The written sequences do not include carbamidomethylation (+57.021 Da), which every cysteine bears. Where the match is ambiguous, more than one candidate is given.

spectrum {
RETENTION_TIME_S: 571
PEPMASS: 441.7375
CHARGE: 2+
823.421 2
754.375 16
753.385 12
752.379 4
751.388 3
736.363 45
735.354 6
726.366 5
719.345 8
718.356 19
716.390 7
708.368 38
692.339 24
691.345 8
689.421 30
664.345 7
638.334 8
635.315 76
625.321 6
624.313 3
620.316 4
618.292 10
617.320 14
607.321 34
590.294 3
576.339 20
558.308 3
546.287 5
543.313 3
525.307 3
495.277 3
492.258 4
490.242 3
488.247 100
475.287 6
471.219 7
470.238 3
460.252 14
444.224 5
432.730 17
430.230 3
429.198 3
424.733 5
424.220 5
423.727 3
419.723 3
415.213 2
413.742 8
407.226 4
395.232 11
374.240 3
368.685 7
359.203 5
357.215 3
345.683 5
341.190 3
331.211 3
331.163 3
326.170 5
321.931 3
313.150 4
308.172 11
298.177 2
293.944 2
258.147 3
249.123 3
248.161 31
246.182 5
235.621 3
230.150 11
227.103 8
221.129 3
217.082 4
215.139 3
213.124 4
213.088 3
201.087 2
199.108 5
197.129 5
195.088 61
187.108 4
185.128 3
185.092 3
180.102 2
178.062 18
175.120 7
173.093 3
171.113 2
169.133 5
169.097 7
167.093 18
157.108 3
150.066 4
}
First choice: RTTEFTK (99%)
PTMs: none
Neutral mass: 881.460 Da
Residues whose order the peaks leave open: none
Fragment assignments:
mz,ion
221.129,int FT-CO
230.150,y2-H2O+
235.621,b4-H2O++
248.161,y2+
249.123,int FT
331.211,a3+
341.190,b3-H2O+
359.203,b3+
368.685,b6++
395.232,y3+
432.730,p-H2O++
460.252,a4+
470.238,b4-H2O+
471.219,b4-NH3+
488.247,b4+
607.321,a5+
618.292,b5-NH3+
625.321,y5+
635.315,b5+
708.368,a6+
718.356,b6-H2O+
719.345,b6-NH3+
726.366,y6+
736.363,b6+

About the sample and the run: Organism: Nicotiana benthamiana. Experimental condition: material: leaf; treatment: biotin labelling; extract: streptavidin enrichment of biotinylated proteins. Cleavage enzyme: trypsin. The mass spectrometer used was Q Exactive, with HCD as the fragmentation method.